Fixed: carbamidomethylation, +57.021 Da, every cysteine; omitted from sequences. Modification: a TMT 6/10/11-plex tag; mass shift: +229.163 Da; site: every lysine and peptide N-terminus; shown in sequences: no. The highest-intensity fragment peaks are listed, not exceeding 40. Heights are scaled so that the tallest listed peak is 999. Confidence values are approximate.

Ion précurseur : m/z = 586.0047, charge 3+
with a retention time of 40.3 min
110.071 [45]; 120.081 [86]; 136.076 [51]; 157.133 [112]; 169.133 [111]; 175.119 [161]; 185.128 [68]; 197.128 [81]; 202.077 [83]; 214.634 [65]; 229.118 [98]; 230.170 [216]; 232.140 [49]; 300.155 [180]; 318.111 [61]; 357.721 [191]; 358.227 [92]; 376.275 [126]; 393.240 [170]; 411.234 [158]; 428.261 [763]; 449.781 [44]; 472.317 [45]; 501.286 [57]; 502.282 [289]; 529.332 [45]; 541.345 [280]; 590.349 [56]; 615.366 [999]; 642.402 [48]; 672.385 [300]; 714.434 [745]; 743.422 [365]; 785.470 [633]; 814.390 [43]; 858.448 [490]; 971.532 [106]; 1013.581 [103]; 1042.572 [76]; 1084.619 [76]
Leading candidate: QSGIVAIDAMIPVGR [very strong]
Mods: only the fixed ones
Elemental formula: C74[13C]4H135N20[15N]O22S
Monoisotopic mass: 1754.9916 Da
Precursor error: +0.4 ppm
Share of listed intensity explained: 86%
Cleavages seen: 12 of 14
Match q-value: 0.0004
From protein: ATP synthase subunit alpha (atpA, A0A411DI82)
Position in protein: 149-163
Measured neutral mass: 1754.992 Da
Fragment annotation: int AI-CO (157.133) | int PV-CO (169.133) | y1 (175.119) | int AI (185.128) | int PV (197.128) | y4^2 (214.634) | int ID (229.118) | tag ion (230.170) | y2 (232.140) | int AID (300.155) | int DAM (318.111) | b1 (358.227) | y4-NH3 (411.234) | y4 (428.261) | b3 (502.282) | y5 (541.345) | b4 (615.366) | y6 (672.385) | b5 (714.434) | y7 (743.422) | b6 (785.470) | y8 (858.448) | y9 (971.532) | b8 (1013.581) | y10 (1042.572) | b9 (1084.619)

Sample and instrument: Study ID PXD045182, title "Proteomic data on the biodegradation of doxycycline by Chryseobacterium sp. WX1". Organism of origin: Chryseobacterium sp. P567. Experimental condition: strain: WX1; material: cells; time: 24 h; medium: doxycycline degradation medium. The protein sample was treated with trypsin for digestion. Instrument used: Orbitrap Exploris 480. Fragmentation used: HCD.